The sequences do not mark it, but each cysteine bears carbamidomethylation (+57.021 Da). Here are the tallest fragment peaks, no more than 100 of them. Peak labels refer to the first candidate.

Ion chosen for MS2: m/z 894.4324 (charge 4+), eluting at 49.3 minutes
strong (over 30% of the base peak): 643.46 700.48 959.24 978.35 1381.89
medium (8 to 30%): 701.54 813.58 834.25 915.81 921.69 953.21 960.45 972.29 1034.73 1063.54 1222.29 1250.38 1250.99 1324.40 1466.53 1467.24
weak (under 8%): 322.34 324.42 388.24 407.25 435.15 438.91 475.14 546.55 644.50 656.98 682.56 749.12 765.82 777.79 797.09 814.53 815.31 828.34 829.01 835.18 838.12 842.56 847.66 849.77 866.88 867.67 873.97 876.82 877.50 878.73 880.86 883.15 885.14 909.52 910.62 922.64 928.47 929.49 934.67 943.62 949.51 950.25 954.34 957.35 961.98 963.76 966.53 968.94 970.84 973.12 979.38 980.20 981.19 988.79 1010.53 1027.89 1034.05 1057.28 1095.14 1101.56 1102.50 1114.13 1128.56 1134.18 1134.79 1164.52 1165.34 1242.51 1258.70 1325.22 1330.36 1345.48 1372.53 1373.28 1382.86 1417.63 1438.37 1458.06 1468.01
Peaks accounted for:
- y5+, 546.55
- y6+, 643.46
- y6++, 322.34
- y7+, 700.48
- y8+, 813.58
- y9+, 928.47
- y19++, 978.35
- b8+, 909.52
- b18++, 953.21
- b19++, 988.79
- b20++, 1057.28
- b23++, 1222.29
- b24++, 1250.99
- b24+++, 834.25
- b25++, 1324.40
- b26++, 1381.89
- b26+++, 921.69
- b27++, 1438.37
- b27+++, 959.24
- b28++, 1466.53
- y6+ isotope, 644.50
- y7+ isotope, 701.54
- y8+ isotope, 814.53
- b8+ isotope, 910.62
- y9+ isotope, 929.49
Interpretation: DITYSDLTLHSVSTSANVAHNTDGFDIGPASNVR - almost certain
Elemental formula: C152H236N44O56
Intensity explained: 70%
Bonds covered: 12 of 33
Neutral mass: 3573.700 Da
Stretches of unproven order: D1-T8, L9-S15, A16-V18, N21-D23, A30-R34

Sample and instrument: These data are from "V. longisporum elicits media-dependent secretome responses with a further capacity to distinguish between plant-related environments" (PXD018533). Source organism: Verticillium longisporum. Experimental condition: strain: Vl43; material: culture supernatant (exoproteome); medium: simulated xylem medium; time: 4 days in test medium after 4 days pre-culture. The proteins had been digested by trypsin. The mass spectrometer used was LTQ Orbitrap Velos, with CID as the fragmentation method. Expect fragment mass errors of up to 0.5 m/z.